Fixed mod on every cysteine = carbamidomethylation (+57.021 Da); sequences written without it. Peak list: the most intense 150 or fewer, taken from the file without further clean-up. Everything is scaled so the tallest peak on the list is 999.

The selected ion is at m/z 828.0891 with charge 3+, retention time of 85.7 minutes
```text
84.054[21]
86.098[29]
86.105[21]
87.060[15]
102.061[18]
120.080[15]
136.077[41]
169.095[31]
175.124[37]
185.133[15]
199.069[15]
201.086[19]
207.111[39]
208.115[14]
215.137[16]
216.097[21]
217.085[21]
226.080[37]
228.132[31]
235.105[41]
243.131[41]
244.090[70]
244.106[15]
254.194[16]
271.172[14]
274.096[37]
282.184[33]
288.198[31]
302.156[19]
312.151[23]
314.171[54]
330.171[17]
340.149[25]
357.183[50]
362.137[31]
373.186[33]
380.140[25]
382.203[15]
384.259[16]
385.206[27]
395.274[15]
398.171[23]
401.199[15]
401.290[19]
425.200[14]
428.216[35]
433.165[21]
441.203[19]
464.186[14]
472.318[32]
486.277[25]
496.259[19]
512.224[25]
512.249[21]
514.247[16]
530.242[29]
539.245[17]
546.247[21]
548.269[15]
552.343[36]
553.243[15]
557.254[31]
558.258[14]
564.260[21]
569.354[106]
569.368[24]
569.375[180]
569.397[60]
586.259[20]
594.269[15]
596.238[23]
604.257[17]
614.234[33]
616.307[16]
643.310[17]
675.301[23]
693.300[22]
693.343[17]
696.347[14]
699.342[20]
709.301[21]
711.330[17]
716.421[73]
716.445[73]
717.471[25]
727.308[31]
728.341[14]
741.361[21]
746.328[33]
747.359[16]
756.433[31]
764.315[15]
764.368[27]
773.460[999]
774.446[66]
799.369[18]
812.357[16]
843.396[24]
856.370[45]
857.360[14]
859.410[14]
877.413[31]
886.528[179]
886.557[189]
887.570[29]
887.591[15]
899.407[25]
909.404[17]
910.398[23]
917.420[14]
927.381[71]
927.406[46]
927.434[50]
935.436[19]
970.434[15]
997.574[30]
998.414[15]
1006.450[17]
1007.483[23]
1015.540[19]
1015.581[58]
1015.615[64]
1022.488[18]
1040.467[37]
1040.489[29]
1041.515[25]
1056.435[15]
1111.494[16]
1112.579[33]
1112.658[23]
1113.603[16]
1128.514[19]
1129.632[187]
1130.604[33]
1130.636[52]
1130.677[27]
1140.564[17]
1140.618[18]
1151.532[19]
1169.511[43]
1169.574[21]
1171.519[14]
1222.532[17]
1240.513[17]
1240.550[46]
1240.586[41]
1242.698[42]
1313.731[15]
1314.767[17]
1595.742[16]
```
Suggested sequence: YAYSELEALEAINEIGFPAIIR - high, 99%
PTMs: none; Calculated mass: 2481.2791 Da; Error: -13.6 ppm; Cleavages seen: 17 of 21; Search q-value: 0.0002; Measured neutral mass: 2481.245 Da; Residues whose order the peaks leave open: Y1-A2, S4-E5, L6-E7, I21-R22
Fragment matches:
  86.098 immonium L/I
  120.080 immonium F
  136.077 immonium Y
  169.095 int(PA)
  201.086 int(EA)
  207.111 a2
  208.115 a2 iso1
  215.137 int(EL-28)
  216.097 int(NE-28)
  226.080 int(NE-18)
  228.132 int(IN)
  235.105 b2
  243.131 int(EL)
  244.090 int(NE)
  271.172 y2-17
  288.198 y2
  314.171 int(LEA)
  373.186 int(GFPA)
  384.259 y3-17
  385.206 int(ALEA)
  398.171 b3
  401.290 y3
  428.216 int(EAIN)
  472.318 y4
  552.343 y5-17
  569.375 y5
  596.238 b5-18
  614.234 b5
  716.445 y6
  756.433 y7-17
  773.460 y7
  856.370 b7
  886.557 y8
  899.407 a8
  909.404 b8-18
  927.406 b8
  997.574 y9-18
  1015.581 y9
  1022.488 b9-18
  1040.489 b9
  1129.632 y10
  1130.636 y10 iso1
  1151.532 b10-18
  1169.511 b10
  1240.586 b11
  1242.698 y11
  1313.731 y12

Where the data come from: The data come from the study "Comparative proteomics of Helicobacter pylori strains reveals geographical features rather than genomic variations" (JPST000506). Conditions of this sample: organism: Helicobacter pylori. For digestion, trypsin was used.